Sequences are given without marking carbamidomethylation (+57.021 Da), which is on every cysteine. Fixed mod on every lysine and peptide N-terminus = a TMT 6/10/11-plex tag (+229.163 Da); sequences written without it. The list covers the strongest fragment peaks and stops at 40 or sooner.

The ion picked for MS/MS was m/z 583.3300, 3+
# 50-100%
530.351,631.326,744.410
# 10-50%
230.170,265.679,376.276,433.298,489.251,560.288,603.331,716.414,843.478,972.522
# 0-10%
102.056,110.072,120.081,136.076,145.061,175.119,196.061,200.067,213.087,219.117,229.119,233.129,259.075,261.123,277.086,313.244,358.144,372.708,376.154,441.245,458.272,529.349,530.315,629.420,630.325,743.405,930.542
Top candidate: SGDAAIVEM(ox)VPGK, 99%
Mass error: +5.1 ppm
Bond coverage: 10 of 12
Observed mass: 1746.968 Da
Interpreted peaks: y1 (376.28) | y2 (433.30) | y3 (530.35) | y3 2+ (265.68) | y4 (629.42) | b3 (489.25) | b4 (560.29) | b5 (631.33) | b6 (744.41) | b7 (843.48) | b8 (972.52) | a5 (603.33) | a6 (716.41) | internal-VE (229.12) | internal-EM(ox)-H2O (259.08) | internal-EM(ox) (277.09) | internal-VEM(ox)-H2O (358.14) | internal-VEM(ox) (376.15) | Imm-E (102.06) | cleaved tag (230.17)

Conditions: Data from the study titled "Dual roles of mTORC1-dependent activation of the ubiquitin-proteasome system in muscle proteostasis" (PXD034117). Organism of origin: Mus musculus. Recorded for this sample: material: skeletal muscle. The enzyme used for digestion was trypsin. Measured on Q Exactive HF.